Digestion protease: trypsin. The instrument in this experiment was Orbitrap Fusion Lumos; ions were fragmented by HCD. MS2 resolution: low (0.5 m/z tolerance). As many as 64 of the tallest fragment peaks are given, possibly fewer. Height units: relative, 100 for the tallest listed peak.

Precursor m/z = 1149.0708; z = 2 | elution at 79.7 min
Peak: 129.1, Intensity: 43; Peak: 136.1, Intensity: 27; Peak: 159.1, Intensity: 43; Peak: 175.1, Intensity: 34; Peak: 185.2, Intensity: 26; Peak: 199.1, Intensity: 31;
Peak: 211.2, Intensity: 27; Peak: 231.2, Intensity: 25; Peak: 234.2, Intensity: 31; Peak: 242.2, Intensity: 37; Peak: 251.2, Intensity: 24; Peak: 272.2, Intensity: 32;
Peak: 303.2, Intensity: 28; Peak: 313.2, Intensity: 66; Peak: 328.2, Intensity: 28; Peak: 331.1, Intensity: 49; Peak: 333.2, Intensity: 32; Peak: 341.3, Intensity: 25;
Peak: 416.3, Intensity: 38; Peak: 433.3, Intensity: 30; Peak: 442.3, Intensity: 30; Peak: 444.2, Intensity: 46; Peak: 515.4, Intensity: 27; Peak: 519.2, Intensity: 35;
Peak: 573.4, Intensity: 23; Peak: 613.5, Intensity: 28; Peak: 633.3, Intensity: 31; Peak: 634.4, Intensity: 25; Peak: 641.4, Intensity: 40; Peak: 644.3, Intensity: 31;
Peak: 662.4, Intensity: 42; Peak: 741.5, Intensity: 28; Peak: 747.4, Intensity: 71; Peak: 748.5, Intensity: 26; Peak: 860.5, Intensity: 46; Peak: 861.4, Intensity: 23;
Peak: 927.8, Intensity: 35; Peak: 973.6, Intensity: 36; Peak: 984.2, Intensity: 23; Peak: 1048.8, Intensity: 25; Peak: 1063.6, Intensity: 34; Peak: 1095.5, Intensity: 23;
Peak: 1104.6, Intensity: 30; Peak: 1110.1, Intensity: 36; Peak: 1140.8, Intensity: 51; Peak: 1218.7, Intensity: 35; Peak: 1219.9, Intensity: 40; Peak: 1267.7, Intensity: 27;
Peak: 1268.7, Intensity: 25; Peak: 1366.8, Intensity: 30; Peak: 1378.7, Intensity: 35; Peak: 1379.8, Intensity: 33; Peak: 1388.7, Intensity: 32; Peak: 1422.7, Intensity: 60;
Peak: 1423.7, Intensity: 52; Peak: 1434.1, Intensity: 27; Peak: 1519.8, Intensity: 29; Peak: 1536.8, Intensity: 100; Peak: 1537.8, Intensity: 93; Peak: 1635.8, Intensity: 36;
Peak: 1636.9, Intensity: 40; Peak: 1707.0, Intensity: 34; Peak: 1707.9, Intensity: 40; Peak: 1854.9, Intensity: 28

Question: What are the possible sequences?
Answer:
- GDSALFAVNGFNMLINGGSERK: secure

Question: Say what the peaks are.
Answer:
- y14, 1536.8
- y14 iso1, 1537.8
- y7, 747.4
- b4-H2O, 313.2
- y13, 1422.7
- y13 iso1, 1423.7
- b4, 331.1
- b5, 444.2
- y8, 860.5
- y1-H2O, 129.1
- b7, 662.4
- y16 iso1, 1707.9
- b3-H2O, 242.2
- y15, 1635.8
- y9, 973.6
- y11, 1218.7
- y17²⁺, 927.8
- y4, 519.2
- y16, 1707.0
- b7-H2O, 644.3
- y6, 633.3
- y10, 1104.6
- y14-NH3, 1519.8
- y2, 303.2
- y7 iso1, 748.5
- y18²⁺, 984.2
- y8 iso1, 861.4
- b6-H2O, 573.4

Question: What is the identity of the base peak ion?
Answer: Peak m/z 1536.8 -> y14: the last 14 residues (NGFNMLINGGSERK), charge 1+.

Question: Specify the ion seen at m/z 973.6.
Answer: The peak at m/z 973.6 comes from y9, that is, the last 9 residues (LINGGSERK), charge 1+.

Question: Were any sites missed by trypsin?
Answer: The sequence shows 1: after R21.